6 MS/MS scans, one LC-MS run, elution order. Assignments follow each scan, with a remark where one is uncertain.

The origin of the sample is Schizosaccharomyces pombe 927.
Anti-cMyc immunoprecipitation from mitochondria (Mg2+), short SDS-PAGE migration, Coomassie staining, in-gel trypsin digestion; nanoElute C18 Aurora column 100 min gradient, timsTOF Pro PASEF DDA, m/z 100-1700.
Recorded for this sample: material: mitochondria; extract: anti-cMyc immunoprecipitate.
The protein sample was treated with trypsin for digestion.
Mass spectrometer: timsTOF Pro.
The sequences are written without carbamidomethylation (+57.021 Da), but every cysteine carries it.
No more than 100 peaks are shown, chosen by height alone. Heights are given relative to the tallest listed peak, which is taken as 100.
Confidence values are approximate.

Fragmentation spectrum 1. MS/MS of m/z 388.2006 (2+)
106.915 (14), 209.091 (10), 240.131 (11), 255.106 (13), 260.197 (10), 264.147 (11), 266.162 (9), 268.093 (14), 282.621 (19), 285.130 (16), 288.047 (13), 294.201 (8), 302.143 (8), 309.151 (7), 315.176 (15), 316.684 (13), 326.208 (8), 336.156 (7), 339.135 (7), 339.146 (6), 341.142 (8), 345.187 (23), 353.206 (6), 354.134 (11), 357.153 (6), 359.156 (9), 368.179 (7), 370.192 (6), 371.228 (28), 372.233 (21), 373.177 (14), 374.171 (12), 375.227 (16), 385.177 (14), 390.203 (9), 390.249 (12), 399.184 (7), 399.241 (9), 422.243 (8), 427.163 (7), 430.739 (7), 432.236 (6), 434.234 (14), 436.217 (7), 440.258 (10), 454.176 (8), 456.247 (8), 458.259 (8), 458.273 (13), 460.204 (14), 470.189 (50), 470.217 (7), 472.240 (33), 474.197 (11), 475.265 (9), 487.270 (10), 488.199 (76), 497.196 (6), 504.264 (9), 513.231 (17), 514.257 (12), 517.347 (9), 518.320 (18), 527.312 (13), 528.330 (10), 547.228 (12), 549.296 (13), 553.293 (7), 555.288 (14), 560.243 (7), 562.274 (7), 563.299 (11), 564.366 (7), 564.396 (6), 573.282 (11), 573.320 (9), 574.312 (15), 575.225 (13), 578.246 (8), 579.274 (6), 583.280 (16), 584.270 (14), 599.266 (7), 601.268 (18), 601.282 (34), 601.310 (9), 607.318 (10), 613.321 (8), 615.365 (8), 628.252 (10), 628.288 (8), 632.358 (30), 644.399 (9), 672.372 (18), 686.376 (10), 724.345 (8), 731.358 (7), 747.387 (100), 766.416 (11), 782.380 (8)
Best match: unassigned

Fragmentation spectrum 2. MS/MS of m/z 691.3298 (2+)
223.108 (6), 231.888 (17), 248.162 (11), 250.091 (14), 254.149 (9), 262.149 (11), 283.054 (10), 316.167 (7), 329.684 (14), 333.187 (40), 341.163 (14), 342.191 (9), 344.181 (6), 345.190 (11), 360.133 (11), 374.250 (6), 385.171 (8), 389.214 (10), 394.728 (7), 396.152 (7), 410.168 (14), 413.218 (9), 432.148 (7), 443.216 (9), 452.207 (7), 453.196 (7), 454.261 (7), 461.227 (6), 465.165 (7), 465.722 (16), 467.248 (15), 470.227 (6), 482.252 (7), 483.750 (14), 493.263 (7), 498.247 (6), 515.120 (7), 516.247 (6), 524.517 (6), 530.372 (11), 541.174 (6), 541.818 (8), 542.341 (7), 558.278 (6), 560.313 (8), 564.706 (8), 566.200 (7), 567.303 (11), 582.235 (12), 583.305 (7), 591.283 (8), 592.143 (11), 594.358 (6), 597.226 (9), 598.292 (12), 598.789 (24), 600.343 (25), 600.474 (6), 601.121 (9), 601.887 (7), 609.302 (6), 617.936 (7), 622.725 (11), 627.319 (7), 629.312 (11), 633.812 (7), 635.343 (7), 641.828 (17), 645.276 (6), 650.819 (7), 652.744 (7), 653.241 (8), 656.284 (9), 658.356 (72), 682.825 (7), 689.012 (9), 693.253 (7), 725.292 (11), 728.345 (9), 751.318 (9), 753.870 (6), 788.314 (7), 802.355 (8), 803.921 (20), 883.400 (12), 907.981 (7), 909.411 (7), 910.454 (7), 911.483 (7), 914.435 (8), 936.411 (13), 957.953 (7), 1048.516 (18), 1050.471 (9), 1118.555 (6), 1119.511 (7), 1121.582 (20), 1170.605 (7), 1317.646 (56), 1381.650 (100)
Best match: no confident match

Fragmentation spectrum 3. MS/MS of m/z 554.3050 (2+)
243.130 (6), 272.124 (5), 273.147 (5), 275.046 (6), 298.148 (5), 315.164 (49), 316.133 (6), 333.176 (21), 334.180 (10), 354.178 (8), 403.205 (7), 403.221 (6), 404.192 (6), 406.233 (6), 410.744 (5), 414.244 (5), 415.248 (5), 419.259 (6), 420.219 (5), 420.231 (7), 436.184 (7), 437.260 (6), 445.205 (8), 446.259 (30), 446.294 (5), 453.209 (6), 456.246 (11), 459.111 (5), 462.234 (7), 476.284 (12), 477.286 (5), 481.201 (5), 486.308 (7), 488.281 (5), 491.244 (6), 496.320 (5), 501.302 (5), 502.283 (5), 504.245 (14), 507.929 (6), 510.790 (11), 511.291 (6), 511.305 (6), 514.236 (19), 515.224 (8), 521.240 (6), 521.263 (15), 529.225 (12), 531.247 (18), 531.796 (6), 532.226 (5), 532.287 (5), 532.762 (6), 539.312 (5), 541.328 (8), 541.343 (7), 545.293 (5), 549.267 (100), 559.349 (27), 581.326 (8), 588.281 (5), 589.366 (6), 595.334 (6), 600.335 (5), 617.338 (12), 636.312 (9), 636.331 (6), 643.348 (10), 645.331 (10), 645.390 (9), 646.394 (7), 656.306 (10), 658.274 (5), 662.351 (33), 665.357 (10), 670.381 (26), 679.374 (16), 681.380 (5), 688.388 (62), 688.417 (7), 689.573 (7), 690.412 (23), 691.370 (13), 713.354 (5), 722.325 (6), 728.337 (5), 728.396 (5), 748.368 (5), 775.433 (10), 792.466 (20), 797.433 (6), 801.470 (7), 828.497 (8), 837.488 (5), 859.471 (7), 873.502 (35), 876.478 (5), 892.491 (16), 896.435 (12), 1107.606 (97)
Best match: none found

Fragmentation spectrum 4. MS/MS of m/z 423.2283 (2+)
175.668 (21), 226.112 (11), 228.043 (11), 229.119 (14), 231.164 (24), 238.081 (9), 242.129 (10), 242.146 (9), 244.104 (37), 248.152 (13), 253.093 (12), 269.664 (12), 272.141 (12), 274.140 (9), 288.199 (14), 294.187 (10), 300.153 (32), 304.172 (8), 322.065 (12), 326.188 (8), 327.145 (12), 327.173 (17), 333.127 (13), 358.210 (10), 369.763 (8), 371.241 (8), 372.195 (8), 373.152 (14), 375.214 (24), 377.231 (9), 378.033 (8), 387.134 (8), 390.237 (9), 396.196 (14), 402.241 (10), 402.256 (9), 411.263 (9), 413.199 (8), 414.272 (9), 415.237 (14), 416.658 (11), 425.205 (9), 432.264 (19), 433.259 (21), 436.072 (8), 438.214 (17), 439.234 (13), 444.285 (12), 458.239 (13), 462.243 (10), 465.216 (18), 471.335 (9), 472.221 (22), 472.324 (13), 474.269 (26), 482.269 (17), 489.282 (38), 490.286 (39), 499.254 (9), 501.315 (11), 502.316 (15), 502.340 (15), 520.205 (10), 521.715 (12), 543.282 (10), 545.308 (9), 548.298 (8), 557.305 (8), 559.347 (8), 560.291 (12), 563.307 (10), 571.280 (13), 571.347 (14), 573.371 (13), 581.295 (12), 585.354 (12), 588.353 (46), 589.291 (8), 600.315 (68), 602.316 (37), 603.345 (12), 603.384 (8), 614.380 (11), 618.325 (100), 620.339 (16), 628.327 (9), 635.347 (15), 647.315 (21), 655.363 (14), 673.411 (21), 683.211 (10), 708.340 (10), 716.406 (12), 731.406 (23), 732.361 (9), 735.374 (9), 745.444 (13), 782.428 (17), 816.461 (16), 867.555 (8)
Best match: GGLEGWVK [0.80]
Peaks accounted for: 415.237 [y3-17]; 432.264 [y3]; 489.282 [y4]; 600.315 [y5-18]; 618.325 [y5]; 731.406 [y6]

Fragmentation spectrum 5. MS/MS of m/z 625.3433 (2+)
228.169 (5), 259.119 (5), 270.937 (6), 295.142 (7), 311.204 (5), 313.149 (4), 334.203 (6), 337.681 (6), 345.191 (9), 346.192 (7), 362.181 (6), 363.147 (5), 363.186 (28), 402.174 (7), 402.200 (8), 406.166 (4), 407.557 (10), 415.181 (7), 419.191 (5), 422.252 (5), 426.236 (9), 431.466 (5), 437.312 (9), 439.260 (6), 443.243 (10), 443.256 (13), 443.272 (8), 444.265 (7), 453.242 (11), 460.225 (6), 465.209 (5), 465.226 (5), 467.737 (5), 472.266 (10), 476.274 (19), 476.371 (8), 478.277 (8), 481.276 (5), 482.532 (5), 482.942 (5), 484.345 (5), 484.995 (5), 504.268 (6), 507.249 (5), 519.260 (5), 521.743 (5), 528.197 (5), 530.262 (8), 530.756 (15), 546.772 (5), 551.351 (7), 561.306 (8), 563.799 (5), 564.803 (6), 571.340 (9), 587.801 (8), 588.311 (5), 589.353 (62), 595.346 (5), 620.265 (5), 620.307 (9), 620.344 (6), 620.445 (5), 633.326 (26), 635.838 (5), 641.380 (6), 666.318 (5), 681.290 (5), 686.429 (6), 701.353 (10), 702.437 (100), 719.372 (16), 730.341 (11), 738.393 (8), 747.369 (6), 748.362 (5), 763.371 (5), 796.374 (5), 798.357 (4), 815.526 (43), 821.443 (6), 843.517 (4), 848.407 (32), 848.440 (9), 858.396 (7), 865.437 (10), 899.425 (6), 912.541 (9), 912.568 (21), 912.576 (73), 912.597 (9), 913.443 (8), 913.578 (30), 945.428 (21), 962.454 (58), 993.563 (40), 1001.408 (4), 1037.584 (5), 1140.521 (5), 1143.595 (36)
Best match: unassigned

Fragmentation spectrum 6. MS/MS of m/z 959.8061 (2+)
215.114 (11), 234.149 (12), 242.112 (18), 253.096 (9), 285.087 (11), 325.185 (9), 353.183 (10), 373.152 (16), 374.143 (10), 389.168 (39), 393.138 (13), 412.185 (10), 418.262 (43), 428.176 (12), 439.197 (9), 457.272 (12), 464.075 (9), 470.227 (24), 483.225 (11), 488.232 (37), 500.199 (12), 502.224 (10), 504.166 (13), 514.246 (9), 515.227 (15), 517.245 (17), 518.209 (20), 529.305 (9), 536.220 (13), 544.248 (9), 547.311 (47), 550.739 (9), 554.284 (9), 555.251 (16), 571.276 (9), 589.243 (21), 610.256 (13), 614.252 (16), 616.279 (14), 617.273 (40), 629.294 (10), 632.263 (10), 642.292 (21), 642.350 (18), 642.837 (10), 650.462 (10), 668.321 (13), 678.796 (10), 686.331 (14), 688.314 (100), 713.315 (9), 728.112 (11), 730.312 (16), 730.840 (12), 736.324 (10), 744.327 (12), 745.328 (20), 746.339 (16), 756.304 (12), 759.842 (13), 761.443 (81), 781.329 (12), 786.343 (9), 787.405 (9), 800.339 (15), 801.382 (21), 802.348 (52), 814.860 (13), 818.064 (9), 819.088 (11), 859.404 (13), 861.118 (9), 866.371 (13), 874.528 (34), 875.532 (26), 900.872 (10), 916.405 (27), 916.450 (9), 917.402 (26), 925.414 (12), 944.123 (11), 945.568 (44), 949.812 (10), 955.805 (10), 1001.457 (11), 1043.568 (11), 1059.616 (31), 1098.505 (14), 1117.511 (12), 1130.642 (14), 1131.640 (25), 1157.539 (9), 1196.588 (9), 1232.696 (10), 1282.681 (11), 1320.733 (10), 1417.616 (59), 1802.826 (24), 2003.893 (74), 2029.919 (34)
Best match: unknown